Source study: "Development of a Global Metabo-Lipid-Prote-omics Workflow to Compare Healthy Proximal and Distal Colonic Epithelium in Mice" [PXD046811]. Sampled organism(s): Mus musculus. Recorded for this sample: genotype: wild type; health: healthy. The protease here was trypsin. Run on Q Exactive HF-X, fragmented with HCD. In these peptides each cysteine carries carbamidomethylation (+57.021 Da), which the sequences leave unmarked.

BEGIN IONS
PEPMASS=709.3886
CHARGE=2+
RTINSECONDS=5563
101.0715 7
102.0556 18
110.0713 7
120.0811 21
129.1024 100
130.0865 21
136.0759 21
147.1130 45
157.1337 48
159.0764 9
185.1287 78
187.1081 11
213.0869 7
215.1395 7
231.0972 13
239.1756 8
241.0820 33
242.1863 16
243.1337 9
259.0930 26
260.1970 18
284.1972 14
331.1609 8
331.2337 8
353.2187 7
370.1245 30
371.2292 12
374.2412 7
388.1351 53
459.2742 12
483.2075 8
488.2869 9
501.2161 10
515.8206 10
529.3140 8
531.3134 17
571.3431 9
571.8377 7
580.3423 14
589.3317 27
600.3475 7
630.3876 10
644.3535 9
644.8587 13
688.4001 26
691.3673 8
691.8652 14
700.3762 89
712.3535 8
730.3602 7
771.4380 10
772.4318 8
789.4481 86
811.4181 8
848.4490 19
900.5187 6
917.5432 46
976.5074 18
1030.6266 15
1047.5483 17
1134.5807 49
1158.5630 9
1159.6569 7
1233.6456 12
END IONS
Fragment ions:
y1 147.1130
y2 260.1970
y3 331.2337
y5 531.3134
y6 630.3876
y7 848.4490
y8 976.5074
y9 1047.5483
y10 1134.5807
y11 1233.6456
b2 185.1287
b3 284.1972
b4 371.2292
y1-H2O 129.1024
y1-NH3 130.0865
y2-H2O 242.1863
b4-H2O 353.2187
a2 157.1337
precursor-H2O²⁺ 700.3762
Q immonium 101.0715
E immonium 102.0556
Best candidate: ALVSAQW(+31.99)VAEALK [0.90]
PTMs: dioxidation on W7 | Calculated mass: 1416.7613 Da | Error: +1.0 ppm | Intensity explained: 48% | Cleavages seen: 10 of 12 | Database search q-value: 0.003 | Source protein: 3-mercaptopyruvate sulfurtransferase (Mpst, Q99J99) | Stretches of unproven order: A1-L2, A9-E10